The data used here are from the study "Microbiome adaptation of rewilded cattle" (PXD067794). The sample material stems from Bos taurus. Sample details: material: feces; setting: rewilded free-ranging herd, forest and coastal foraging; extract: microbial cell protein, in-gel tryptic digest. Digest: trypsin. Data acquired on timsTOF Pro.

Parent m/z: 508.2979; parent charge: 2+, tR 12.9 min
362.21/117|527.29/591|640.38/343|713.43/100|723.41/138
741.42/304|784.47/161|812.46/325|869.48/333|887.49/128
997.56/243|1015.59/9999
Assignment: RIAADITAGK (confidence 99%)
Calculated mass: 1014.5822 Da
Error: -0.9 ppm
Matched intensity: 97%
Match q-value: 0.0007
Matched peaks:
b5	527.29
b6	640.38
b7	741.42
b8	812.46
b9	869.48
b7-H2O	723.41
b7-H2O^2+	362.21
a7	713.43
a8	784.47
p	1015.59